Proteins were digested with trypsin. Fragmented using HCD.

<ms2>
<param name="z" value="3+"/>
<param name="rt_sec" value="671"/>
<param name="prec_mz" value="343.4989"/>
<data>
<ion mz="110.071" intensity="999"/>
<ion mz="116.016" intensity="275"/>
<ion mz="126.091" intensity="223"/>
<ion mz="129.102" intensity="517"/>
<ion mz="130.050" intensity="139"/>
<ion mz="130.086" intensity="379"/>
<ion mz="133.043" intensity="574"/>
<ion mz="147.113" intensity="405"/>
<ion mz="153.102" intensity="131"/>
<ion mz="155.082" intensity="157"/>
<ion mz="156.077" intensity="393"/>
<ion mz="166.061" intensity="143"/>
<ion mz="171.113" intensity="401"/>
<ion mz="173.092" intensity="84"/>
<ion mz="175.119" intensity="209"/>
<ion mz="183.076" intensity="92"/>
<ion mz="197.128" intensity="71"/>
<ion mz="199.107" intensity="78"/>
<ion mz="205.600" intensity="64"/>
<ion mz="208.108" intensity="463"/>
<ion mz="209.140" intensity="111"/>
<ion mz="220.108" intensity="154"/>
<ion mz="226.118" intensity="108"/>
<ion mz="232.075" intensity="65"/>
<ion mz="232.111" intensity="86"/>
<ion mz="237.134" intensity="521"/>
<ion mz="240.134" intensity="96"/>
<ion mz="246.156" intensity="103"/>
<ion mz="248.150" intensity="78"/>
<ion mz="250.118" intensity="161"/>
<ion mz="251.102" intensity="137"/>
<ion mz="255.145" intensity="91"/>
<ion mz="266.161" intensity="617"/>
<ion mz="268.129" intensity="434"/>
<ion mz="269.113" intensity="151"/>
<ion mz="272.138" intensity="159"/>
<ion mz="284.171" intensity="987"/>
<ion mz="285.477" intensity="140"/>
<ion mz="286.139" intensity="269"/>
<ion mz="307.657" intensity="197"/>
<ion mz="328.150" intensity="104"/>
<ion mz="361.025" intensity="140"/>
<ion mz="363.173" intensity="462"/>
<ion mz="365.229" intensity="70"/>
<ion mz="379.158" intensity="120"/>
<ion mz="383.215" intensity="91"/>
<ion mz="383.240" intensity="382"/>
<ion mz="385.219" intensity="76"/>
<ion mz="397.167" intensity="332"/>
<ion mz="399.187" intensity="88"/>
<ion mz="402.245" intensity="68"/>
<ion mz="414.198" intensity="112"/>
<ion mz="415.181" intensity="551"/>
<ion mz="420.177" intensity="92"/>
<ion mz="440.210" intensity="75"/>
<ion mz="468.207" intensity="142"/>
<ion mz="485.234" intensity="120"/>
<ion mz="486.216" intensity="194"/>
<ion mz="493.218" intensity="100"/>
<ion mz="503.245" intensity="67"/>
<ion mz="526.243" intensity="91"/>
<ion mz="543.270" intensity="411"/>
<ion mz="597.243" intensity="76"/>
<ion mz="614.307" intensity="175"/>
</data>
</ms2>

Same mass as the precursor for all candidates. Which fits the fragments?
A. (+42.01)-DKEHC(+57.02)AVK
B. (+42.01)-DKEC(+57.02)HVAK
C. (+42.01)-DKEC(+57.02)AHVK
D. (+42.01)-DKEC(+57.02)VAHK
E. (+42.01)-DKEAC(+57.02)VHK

(+42.01)-DKEAC(+57.02)VHK, labeled E. Count of matched b and y ions: 5 for A, 5 for B, 6 for C, 6 for D and 10 for E.

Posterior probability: 99%
What each peak is: 110.071 (imm(H)), 129.102 (y1-H2O), 130.050 (a1), 130.086 (y1-NH3), 133.043 (imm(C(cam))), 147.113 (y1), 209.140 (internal VH-CO), 232.075 (internal AC(+57.02)), 237.134 (internal VH), 266.161 (y2-H2O), 268.129 (b2-H2O), 269.113 (b2-NH3), 272.138 (y4²⁺), 284.171 (y2), 286.139 (b2), 307.657 (y5²⁺), 363.173 (y6-H2O²⁺), 365.229 (y3-H2O), 383.240 (y3), 397.167 (b3-H2O), 415.181 (b3), 468.207 (b4-H2O), 486.216 (b4), 526.243 (y4-NH3), 543.270 (y4), 614.307 (y5)